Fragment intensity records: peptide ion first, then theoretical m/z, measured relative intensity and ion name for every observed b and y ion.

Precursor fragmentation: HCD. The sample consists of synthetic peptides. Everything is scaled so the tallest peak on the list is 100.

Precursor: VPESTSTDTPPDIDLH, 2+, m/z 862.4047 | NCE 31
156.077	82	y1
197.128	20	b2
269.161	36	y2
326.171	21	b3
384.188	18	y3
413.203	10	b4
497.272	17	y4
514.251	6	b5
601.283	4	b6
612.299	3	y5
656.307	1	y12(2+)
702.330	1	b7
709.352	16	y6
806.404	100	y7
812.870	38	y15(2+)
817.357	17	b8
907.452	26	y8
918.405	16	b9
1015.458	2	b10
1022.479	11	y9
1112.511	1	b11
1123.527	13	y10
1210.559	15	y11
1227.538	3	b12
1311.606	8	y12
1340.622	1	b13
1398.638	12	y13
1455.649	4	b14
1527.681	6	y14
1568.733	2	b15
1624.734	1	y15

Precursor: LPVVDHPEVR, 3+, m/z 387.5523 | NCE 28
175.119	14	y1
211.144	18	b2
250.645	72	y4(2+)
274.187	20	y2
319.174	24	y5(2+)
376.688	19	y6(2+)
403.230	11	y3
426.222	61	y7(2+)
475.756	100	y8(2+)
500.283	62	y4
524.283	98	y9(2+)
637.342	28	y5
752.369	28	y6
851.437	23	y7

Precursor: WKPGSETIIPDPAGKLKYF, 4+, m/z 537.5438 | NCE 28
166.086	37	y1
315.182	5	b2
329.150	6	y2
343.169	2	b6(2+)
379.210	7	y10(3+)
393.693	6	b7(2+)
416.904	2	y11(3+)
450.235	3	b8(2+)
457.245	2	y3
462.271	56	y8(2+)
506.777	2	b9(2+)
519.785	4	y9(2+)
531.296	7	y14(3+)
568.311	100	y10(2+)
570.329	2	y4
611.665	4	y17(3+)
624.853	38	y11(2+)
654.363	3	y18(3+)
661.343	3	b12(2+)
681.395	3	y12(2+)
685.330	4	b6
731.919	2	y13(2+)
755.445	4	y6
786.378	11	b7
796.440	2	y14(2+)
826.482	3	y7
899.462	14	b8
923.535	15	y8
1012.546	2	b9
1038.562	2	y9
1135.615	3	y10

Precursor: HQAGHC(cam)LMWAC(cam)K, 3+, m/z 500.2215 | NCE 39
147.113	72	y1
266.125	89	b2
307.143	99	y2
346.140	100	b6(2+)
378.181	52	y3
394.183	35	b4
402.682	52	b7(2+)
468.202	22	b8(2+)
531.242	43	b5
564.260	35	y4
695.300	36	y5
808.384	13	y6

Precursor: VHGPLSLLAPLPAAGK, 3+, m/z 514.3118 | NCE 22
147.113	1	y1
204.134	1	y2
222.134	1	y5(2+)
237.135	1	b2
275.171	1	y3
278.676	1	y6(2+)
294.156	1	b3
296.166	1	b6(2+)
327.203	49	y7(2+)
346.208	1	y4
352.708	12	b7(2+)
362.721	18	y8(2+)
409.250	34	b8(2+)
419.263	1	y9(2+)
443.261	16	y5
444.769	19	b9(2+)
475.805	1	y10(2+)
493.295	2	b10(2+)
504.293	1	b5
549.837	1	b11(2+)
556.345	3	y6
591.325	5	b6
633.882	1	b13(2+)
653.398	100	y7
704.409	36	b7
724.435	21	y8
817.493	20	b8
837.519	4	y9
888.530	14	b9
1098.667	1	b11

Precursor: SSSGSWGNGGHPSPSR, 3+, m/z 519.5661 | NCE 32
175.071	28	b2
175.119	11	y1
272.148	4	y5(2+)
340.677	7	y6(2+)
359.204	12	y3
397.699	4	y8(2+)
446.236	9	y4
454.720	10	y9(2+)
483.231	77	y10(2+)
543.289	100	y5
576.271	45	y11(2+)
619.787	28	y12(2+)
648.297	42	y13(2+)
680.347	10	y6
691.813	38	y14(2+)
735.329	5	y15(2+)
737.369	5	y7
794.390	13	y8
908.433	8	y9
965.455	19	y10

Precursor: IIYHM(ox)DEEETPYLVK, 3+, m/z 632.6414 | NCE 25
147.113	11	y1
227.175	31	b2
246.181	9	y2
310.194	25	y5(2+)
359.265	6	y3
360.718	9	y6(2+)
390.239	1	b3
395.184	3	b6(2+)
425.239	1	y7(2+)
459.705	15	b7(2+)
522.329	5	y4
524.226	17	b8(2+)
527.298	2	b4
588.747	17	b9(2+)
619.381	75	y5
639.271	12	b10(2+)
674.333	1	b5
685.313	1	y11(2+)
687.798	1	b11(2+)
720.429	39	y6
753.843	12	y12(2+)
769.329	2	b12(2+)
789.360	5	b6
825.871	1	b13(2+)
835.374	100	y13(2+)
849.472	33	y7
875.406	1	b14(2+)
891.916	30	y14(2+)
918.403	18	b7
978.514	16	y8
1047.445	16	b8
1107.557	2	y9
1176.488	13	b9
1222.584	3	y10
1277.535	4	b10
1369.619	4	y11
1537.651	1	b12

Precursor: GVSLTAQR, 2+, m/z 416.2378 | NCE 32
157.097	28	b2
175.119	17	y1
238.135	1	y4(2+)
244.129	12	b3
294.677	1	y5(2+)
303.178	6	y2
374.215	19	y3
475.262	80	y4
588.346	22	y5
657.357	8	b7
675.378	100	y6